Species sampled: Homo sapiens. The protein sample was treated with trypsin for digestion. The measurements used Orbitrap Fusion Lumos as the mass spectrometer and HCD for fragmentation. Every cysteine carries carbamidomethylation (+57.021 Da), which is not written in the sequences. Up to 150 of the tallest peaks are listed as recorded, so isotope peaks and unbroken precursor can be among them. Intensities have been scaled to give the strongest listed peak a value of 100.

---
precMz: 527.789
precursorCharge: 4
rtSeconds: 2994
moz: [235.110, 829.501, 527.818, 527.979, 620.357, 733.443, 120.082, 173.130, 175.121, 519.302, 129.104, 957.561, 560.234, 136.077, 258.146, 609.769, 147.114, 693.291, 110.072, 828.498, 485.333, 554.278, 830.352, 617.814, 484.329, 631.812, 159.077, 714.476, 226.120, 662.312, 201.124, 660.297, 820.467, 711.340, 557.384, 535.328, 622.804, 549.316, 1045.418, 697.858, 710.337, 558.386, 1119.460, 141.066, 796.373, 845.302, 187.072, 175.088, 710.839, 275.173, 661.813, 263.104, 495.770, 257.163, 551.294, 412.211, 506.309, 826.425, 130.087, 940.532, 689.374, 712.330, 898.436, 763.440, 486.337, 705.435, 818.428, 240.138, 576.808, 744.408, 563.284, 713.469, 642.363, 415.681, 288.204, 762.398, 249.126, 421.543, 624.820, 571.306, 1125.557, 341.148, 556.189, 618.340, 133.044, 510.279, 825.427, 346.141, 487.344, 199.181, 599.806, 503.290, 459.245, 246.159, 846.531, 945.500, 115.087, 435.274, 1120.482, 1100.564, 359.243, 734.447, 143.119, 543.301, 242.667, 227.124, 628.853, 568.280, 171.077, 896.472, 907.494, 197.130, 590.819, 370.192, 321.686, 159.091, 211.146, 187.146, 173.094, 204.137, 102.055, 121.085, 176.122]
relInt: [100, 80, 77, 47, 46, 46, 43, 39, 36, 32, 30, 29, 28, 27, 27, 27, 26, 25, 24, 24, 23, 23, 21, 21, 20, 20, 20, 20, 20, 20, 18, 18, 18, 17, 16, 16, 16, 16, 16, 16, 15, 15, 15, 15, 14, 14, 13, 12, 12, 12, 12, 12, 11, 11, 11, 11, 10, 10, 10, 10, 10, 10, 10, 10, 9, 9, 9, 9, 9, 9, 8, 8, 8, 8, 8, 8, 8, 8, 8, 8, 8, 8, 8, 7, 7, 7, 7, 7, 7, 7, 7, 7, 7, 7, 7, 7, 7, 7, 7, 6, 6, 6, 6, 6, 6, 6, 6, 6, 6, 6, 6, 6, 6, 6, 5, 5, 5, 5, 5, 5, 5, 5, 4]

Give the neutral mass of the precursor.
2107.127 Da, calculated as (m/z − 1.00728) × 4.

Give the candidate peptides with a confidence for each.
  RPIM(+15.99)SNHTATHILNFALR, almost certain

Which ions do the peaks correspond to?
110.072 imm(H)
120.082 imm(F)
121.085 imm(F) iso1
175.121 y1
176.122 y1 iso1
288.204 y2
359.243 y3
421.543 b11+++
459.245 b12+++
506.309 y4
554.278 b10-H2O++
563.284 b10++
620.357 y5
622.804 b11-H2O++
631.812 b11++
733.443 y6
734.447 y6 iso1
829.501 y7-NH3
846.531 y7
1125.557 b10

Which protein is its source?
Alanine--tRNA ligase, cytoplasmic (AARS1, P49588), residues 599 to 616.

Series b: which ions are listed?
b10, b11 and b12.

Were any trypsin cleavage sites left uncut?
There are none.

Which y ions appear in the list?
y1, y2, y3, y4, y5, y6 and y7.